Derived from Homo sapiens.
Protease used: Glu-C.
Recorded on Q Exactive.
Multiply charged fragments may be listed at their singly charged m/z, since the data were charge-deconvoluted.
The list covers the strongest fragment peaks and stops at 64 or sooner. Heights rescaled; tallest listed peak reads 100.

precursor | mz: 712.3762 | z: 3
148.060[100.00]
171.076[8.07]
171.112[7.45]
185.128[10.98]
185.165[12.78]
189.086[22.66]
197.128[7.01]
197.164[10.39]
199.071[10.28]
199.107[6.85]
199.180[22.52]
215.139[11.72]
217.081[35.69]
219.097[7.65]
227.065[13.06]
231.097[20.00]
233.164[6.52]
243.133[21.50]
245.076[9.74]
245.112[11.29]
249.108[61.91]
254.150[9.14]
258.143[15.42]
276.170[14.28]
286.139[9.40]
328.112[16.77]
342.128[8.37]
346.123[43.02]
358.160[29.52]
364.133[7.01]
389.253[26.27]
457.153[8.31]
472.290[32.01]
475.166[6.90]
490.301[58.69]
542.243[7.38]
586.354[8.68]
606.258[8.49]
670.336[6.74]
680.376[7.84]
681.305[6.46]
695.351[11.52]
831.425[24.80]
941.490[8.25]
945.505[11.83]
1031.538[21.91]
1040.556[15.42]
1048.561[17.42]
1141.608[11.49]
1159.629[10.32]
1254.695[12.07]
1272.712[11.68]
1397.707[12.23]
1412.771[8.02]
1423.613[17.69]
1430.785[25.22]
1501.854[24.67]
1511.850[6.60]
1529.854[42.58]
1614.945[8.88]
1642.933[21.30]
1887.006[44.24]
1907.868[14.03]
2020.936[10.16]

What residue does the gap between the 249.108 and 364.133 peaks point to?
Delta = 115.025; match: aspartate (D) (residue mass 115.027).

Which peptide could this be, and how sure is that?
1. KFITPEDLSKLSAVLEDTE: 0.99

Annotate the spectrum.
148.060 y1, 249.108 y2, 490.301 b4, 1887.006 b17, 346.123 y3-H2O, 1529.854 b14, 217.081 internal DT, 472.290 b4-H2O, 358.160 internal EDL, 389.253 b3, 1430.785 b13, 831.425 b7, 1501.854 a14, 189.086 internal DT-CO, 1031.538 b9, 243.133 internal LE, 1642.933 b15, 231.097 y2-H2O, 258.143 internal SAV, 276.170 b2, 227.065 internal ED-H2O, 1254.695 b11-H2O, 215.139 internal IT, 1272.712 b11, 1159.629 b10, 199.071 internal DT-H2O, 245.076 internal ED, 1614.945 a15, 606.258 y5, 342.128 internal PED, 1412.771 b13-H2O, 680.376 b12++, 171.112 internal AV, 542.243 internal PEDLS, 197.128 internal IT-H2O, 364.133 y3, 475.166 y4-H2O, 199.107 internal TP, 670.336 internal PEDLSK, 1511.850 b14-H2O

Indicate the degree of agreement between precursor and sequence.
Since the calculated m/z is 712.3755, the error works out to +1.0 ppm.

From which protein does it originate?
Heat shock 70 kDa protein 4L (HSPA4L, O95757), residues 641 to 659.

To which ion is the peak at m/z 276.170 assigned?
The signal at m/z 276.170 is annotated b2: the first 2 residues (KF), charge 1+.

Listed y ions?
y1, y2, y3 and y5.